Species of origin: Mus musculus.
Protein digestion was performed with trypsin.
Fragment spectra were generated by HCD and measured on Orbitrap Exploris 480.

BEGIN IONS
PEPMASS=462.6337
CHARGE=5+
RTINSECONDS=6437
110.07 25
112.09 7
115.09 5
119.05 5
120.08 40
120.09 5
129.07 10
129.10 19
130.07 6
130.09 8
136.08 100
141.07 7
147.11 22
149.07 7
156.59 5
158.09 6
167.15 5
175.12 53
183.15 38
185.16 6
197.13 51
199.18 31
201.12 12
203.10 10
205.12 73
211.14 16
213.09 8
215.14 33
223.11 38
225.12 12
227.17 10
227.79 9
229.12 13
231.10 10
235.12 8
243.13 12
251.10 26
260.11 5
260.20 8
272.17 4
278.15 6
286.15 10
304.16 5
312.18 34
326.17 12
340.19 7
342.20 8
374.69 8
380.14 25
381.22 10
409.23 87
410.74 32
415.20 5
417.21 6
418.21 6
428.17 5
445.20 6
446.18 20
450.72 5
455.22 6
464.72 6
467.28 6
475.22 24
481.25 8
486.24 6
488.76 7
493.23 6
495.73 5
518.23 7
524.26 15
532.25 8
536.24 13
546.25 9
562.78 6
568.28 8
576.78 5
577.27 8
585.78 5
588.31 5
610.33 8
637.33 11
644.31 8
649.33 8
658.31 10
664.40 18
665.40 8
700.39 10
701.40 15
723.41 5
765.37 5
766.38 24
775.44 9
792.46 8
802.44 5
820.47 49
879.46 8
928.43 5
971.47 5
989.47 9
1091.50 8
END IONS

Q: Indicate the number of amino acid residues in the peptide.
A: Its length is 18 residues.

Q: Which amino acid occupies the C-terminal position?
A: Residue: arginine (R).

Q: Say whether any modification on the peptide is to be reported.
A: Nope.

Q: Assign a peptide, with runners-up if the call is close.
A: ELTELFHHYYPIEIDPHR
Estimated confidence: 0.99

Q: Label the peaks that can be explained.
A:
136.08: Imm-Y
409.23: y3
205.12: y3++
175.12: y1
120.08: Imm-F
183.15: internal-PI-CO
312.18: y2
215.14: a2
110.07: Imm-H
766.38: y6
211.14: internal-PI
524.26: y4
229.12: internal-ID
201.12: internal-ID-CO
225.12: b2-H2O
326.17: y8+++
243.13: b2
637.33: y5
203.10: internal-TE-CO
658.31: b10-H2O++
231.10: internal-TE
989.47: b8-H2O
235.12: internal-PH
374.69: y6-H2O++
213.09: internal-DP
879.46: y7
340.19: internal-PIE
488.76: y8++
112.09: Imm-R-NH3
158.09: y1-NH3
455.22: b4-H2O
445.20: b10+++
156.59: y2++
585.78: b9++
576.78: b9-H2O++

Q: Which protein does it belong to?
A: 7-methylguanosine phosphate-specific 5'-nucleotidase (Nt5c3b, Q3UFY7), residues 76 to 93.

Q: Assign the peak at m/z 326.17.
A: The peak at m/z 326.17 is y8+++: the last 8 residues (PIEIDPHR), charge 3+.